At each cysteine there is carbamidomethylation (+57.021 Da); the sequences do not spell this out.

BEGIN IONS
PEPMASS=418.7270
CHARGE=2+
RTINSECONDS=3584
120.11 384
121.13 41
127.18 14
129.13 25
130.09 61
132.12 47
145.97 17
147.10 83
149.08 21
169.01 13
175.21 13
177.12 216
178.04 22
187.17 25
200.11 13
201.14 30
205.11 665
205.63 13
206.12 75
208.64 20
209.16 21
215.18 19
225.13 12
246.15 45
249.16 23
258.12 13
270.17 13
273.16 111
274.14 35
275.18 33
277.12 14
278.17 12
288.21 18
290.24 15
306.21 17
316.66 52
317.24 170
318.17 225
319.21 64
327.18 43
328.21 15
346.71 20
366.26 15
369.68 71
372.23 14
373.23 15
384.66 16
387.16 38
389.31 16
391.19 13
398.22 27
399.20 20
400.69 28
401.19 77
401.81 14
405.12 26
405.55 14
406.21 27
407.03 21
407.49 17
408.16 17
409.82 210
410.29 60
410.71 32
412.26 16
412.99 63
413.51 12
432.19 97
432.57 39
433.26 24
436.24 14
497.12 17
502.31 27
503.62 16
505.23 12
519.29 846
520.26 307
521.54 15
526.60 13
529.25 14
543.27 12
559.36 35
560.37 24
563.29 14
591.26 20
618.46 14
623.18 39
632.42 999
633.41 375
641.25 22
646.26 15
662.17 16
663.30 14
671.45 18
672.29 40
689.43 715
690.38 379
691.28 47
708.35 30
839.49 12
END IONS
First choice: FGLSDAVK
Confidence: 99%
Modified residues: none; Chemical formula: C38H61N9O12; Calculated monoisotopic mass: 835.4440 Da; Precursor mass error: -5.4 ppm; Share of listed intensity explained: 61%; Observed mass: 835.439 Da
Annotated peaks: {"147.10": "y1", "246.15": "y2", "317.24": "y3", "432.19": "y4", "519.29": "y5", "632.42": "y6", "316.66": "y6++", "689.43": "y7", "205.11": "b2", "318.17": "b3", "591.26": "b6", "129.13": "y1-H2O", "130.09": "y1-NH3", "187.17": "b2-H2O", "387.16": "b4-H2O", "177.12": "a2", "409.82": "p-H2O++", "633.41": "y6 isotope"}

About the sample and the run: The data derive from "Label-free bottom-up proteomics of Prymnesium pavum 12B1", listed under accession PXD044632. The material is from Prymnesium parvum. Recorded for this sample: strain: 12B1; material: lyophilized cell pellet; extract: tryptic peptides (urea/SDS lysate). Digestion was done with trypsin. Recorded with CID fragmentation (instrument: Orbitrap Fusion). Fragment tolerance: 0.5 m/z.